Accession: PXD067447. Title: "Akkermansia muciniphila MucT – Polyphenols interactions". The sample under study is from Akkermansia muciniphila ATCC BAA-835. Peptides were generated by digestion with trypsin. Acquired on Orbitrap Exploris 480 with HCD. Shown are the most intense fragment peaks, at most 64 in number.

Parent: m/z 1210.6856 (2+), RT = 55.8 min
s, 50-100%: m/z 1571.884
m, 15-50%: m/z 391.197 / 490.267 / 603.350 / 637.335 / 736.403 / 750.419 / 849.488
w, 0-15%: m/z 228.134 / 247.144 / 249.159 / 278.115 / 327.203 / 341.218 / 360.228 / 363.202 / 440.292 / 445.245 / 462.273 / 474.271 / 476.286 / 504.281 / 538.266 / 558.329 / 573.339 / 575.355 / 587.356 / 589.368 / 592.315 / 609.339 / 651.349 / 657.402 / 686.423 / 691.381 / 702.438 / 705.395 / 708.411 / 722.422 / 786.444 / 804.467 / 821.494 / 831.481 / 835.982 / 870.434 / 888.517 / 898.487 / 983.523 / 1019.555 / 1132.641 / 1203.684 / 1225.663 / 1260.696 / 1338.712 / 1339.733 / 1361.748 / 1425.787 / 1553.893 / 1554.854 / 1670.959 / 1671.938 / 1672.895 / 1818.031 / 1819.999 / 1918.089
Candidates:
1) IYGGLVFVPLTGALMGEINKLSK, 99%
Theoretical neutral mass: 2419.3549 Da
Matched intensity: 60%
Bond coverage: 12 of 22
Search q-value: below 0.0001
Protein: Trypsin-like protein serine protease typically periplasmic contain C-terminal PDZ domain-like protein (Amuc_0670, B2UPX2)
Order taken from the database: I1-G4, P9-L10, G16-I18, N19-K23
Assigned peaks:
y5	589.368
y8	888.517
y9	1019.555
y10	1132.641
y11	1203.684
y12	1260.696
y13	1361.748
y15	1571.884
y15^2	786.444
y16	1670.959
y16^2	835.982
y17	1818.031
b4	391.197
b5	504.281
b6	603.350
b7	750.419
b8	849.488
y15-NH3	1554.854
a2	249.159
a4	363.202
a5	476.286
a6	575.355
a7	722.422
a8	821.494
internal IN	228.134
internal VF	247.144
internal YGG	278.115
internal GGLV	327.203
internal LVF	360.228